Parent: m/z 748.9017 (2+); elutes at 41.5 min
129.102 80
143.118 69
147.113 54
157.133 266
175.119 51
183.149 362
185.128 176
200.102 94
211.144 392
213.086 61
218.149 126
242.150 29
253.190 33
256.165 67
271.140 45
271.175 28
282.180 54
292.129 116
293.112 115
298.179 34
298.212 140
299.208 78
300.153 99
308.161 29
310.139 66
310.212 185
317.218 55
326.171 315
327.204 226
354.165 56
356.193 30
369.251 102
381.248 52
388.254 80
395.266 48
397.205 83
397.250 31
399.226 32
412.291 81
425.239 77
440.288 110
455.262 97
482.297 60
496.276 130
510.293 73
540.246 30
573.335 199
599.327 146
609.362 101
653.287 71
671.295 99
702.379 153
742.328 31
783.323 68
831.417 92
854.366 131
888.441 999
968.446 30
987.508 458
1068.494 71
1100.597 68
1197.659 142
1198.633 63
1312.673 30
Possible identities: {"AIDPLVGEEGGAAVAK": 0.99}
Elemental formula: C65H109N17O23
Calculated mass: 1495.7882 Da
Matched intensity: 70%
Protein match: Interleukin-17 receptor A (IL17RA, Q96F46)
Location: 634-649
Taxon: Homo sapiens
Order taken from the database: A1-I2, G10-A12
Explained peaks: 129.102 y1-H2O; 147.113 y1; 157.133 a2; 183.149 int. PL-CO; 185.128 b2; 200.102 int. GAA; 211.144 int. PL; 213.086 int. DP; 218.149 y2; 242.150 int. AAV; 299.208 y3-H2O; 300.153 b3; 310.212 int. PLV; 317.218 y3; 326.171 int. IDP; 388.254 y4; 397.205 b4; 399.226 int. LVGE; 425.239 int. DPLV; 482.297 a5; 496.276 int. PLVGE; 510.293 b5; 573.335 y7; 599.327 y13++; 609.362 b6; 702.379 y8; 831.417 y9; 888.441 y10; 987.508 y11; 1100.597 y12; 1197.659 y13; 1312.673 y14

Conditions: Derived from Homo sapiens. The fragmentation method was HCD.